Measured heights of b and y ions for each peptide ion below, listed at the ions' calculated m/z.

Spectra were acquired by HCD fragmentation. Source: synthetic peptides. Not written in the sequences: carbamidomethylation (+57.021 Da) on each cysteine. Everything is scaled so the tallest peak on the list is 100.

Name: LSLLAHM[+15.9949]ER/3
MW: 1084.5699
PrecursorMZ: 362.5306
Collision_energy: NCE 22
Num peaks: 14
175.119 2 y1
201.123 22 b2
294.632 9 y4++
304.162 1 y2
314.207 7 b3
318.197 1 b6++
330.150 17 y5++
386.692 34 y6++
443.234 43 y7++
451.197 6 y3
486.750 100 y8++
588.256 12 y4
659.293 18 y5
772.377 8 y6

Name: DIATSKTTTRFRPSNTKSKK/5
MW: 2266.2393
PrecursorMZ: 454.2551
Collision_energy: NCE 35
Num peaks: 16
147.113 66 y1
181.624 1 y3++
229.118 40 b2
275.208 8 y2
300.155 4 b3
362.240 7 y3
445.259 6 y8++
460.240 2 b9++
460.253 2 b12+++
517.630 4 y13+++
551.313 32 y14+++
594.011 26 y15+++
623.022 100 y16+++
656.704 25 y17+++
680.383 7 y18+++
826.466 3 y14++

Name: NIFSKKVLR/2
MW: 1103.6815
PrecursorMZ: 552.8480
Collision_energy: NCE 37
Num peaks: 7
175.119 88 y1
228.134 14 b2
288.203 28 y2
439.285 21 y7++
515.366 20 y4
730.493 26 y6
877.562 100 y7

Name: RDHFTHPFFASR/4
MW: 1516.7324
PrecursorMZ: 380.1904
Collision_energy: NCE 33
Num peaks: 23
175.119 27 y1
205.101 9 b3++
262.151 13 y2
265.461 3 b6+++
272.135 21 b2
278.635 4 b4++
329.159 8 b5++
333.188 38 y3
362.692 16 y6++
397.688 24 b6++
409.194 23 b3
431.222 4 y7++
446.215 2 b7++
480.257 100 y4
481.746 1 y8++
519.749 3 b8++
555.280 2 y9++
556.263 12 b4
593.283 1 b9++
627.325 49 y5
657.310 28 b5
724.378 20 y6
794.369 6 b6

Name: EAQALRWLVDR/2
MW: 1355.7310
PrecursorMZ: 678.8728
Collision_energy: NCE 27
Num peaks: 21
175.119 100 y1
201.087 1 b2
290.146 7 y2
329.146 5 b3
389.214 5 y3
400.183 4 b4
422.743 1 y6++
479.285 2 y7++
502.298 5 y4
513.267 2 b5
514.804 3 y8++
534.303 1 b9++
578.833 2 y9++
591.817 1 b10++
614.352 54 y10++
669.368 9 b6
688.378 15 y5
855.447 3 b7
968.531 5 b8
1067.600 6 b9
1182.627 63 b10

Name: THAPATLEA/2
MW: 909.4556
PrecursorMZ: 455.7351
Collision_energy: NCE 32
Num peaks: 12
219.098 13 y2
239.114 37 b2
290.148 4 b6++
310.151 100 b3
332.182 2 y3
346.690 3 b7++
407.204 2 b4
411.211 1 b8++
478.241 21 b5
579.289 86 b6
692.373 53 b7
821.415 6 b8

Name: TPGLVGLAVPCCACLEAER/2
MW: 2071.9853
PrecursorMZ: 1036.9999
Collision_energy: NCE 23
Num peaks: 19
175.119 4 y1
304.162 1 y2
369.213 8 b4
375.199 1 y3
468.282 16 b5
504.241 1 y4
525.303 2 b6
617.325 2 y5
638.387 15 b7
709.424 24 b8
777.356 3 y6
803.363 1 y14++
808.493 89 b9
852.897 3 y15++
937.950 5 y17++
1265.507 100 y10
1364.576 16 y11
1435.613 11 y12
1605.718 7 y14

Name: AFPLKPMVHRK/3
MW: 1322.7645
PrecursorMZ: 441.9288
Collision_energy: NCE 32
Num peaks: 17
147.113 2 y1
219.113 10 b2
220.640 2 y3++
270.174 2 y4++
303.214 3 y2
335.694 1 y5++
384.221 31 y6++
440.273 12 y3
448.268 32 y7++
504.810 8 y8++
539.341 8 y4
553.337 25 y9++
626.871 1 y10++
670.382 6 y5
767.435 100 y6
895.529 9 y7
1008.614 2 y8